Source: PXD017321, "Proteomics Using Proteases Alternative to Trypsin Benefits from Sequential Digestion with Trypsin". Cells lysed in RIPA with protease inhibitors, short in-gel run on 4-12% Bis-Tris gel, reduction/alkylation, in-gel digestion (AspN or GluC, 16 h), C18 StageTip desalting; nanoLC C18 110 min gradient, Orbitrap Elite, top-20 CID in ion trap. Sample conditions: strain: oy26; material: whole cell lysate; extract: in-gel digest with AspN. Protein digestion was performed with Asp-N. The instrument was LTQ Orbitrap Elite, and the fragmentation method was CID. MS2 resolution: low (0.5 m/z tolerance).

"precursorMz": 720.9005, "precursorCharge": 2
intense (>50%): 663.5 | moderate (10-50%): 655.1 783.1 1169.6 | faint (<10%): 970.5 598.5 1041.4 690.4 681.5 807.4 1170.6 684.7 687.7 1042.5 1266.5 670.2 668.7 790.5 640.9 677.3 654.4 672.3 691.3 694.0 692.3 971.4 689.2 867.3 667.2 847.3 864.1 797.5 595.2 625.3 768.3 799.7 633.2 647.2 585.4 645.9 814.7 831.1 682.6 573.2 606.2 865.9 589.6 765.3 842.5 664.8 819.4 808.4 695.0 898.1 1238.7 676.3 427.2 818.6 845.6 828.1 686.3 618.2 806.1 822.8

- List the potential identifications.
  DRKAYVLSAYVR
How sure: 99%

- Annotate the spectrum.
  595.2 y5; 807.4 y7; 970.5 y8; 1041.4 y9; 1169.6 y10; 663.5 y11++; 1266.5 b11; 690.4 y6-H2O; 606.2 a5; 808.4 y7 isotope; 971.4 y8 isotope; 1042.5 y9 isotope; 1170.6 y10 isotope

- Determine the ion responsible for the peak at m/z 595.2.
  m/z 595.2 = y5; the last 5 residues (SAYVR), charge 1+.

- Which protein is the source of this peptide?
  Actin-related protein 2/3 complex subunit 1 (arc1, P78774), residues 167 to 178.

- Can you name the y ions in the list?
  y5, y7, y8, y9, y10 and y11.

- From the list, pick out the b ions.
  b11.